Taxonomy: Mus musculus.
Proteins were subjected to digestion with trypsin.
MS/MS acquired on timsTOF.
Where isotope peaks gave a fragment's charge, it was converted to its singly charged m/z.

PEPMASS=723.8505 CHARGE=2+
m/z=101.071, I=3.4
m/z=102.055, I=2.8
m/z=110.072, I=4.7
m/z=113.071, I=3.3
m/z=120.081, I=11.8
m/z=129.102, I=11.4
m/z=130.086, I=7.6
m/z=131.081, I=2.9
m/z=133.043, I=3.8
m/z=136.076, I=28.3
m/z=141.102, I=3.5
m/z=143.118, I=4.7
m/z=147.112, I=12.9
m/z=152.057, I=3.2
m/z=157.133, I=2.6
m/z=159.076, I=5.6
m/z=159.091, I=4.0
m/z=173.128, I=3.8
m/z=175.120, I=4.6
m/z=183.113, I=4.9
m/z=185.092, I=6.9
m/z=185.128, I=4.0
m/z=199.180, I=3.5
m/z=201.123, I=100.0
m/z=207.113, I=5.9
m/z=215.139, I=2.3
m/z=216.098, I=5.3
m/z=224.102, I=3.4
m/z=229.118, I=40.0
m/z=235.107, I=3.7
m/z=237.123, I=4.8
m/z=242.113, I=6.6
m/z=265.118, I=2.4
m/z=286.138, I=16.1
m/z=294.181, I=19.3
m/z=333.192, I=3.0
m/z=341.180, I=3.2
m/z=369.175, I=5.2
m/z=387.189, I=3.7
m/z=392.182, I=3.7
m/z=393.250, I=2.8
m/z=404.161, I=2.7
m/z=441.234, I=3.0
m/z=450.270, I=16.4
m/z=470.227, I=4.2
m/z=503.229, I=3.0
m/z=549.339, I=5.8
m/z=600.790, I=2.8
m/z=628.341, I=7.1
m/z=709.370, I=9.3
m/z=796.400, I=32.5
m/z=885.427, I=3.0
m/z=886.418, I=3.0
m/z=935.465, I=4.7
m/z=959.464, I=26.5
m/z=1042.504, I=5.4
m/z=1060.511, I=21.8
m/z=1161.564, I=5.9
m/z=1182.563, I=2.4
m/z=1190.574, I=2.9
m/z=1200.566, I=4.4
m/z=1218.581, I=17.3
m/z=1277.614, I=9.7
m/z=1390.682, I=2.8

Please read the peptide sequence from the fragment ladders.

The precursor at m/z 723.8505, charge 2+, has a neutral mass of 1445.686 Da.

Here is the y series, read from the C-terminus and starting from water plus a proton (19.018):
y1 147.112: +128.094 = K
y2 294.181: +147.069 = F
y3 393.250: +99.069 = V
y4 450.270: +57.020 = G
y5 549.339: +99.069 = V
y6 709.370: +160.031 = C(+57.02)
y7 796.400: +87.030 = S
y8 959.464: +163.064 = Y
y9 1060.511: +101.047 = T
y10 1161.564: +101.053 = T
y11 1218.581: +57.017 = G
From: last y ion; to: whole peptide (MH+); difference: 228.11 = a gap (could be D + L/I, or E + V, or M + P, in either order)

b ladder from the N-terminus, baseline proton = 1.007:
b2 229.118: +228.111 = a gap (could be D + L/I, or E + V, or M + P, in either order)
b3 286.138: +57.020 = G
b4 387.189: +101.051 = T

Putting the steps together: {228.111}GTTYSC(cam)VGVFK. This is not a full sequence.

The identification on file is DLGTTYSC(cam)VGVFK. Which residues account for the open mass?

228.111 = DL (calculated 228.111)
Whole peptide: calculated 1445.686 Da, measured 1445.686.

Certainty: 99%
Fragment annotation: 147.112 [y1] | 294.181 [y2] | 393.250 [y3] | 450.270 [y4] | 549.339 [y5] | 709.370 [y6] | 796.400 [y7] | 959.464 [y8] | 1060.511 [y9] | 1161.564 [y10] | 1218.581 [y11] | 229.118 [b2] | 286.138 [b3] | 387.189 [b4] | 129.102 [y1-H2O] | 130.086 [y1-NH3] | 1042.504 [y9-H2O] | 1200.566 [y11-H2O] | 600.790 [y11-H2O 2+] | 369.175 [b4-H2O] | 470.227 [b5-H2O] | 201.123 [a2] | 131.081 [int(GT-CO)] | 159.076 [int(GT)] | 237.123 [int(TY-CO)] | 265.118 [int(TY)] | 404.161 [int(SC(cam)VG)] | 120.081 [immonium F] | 133.043 [immonium C(cam)] | 136.076 [immonium Y]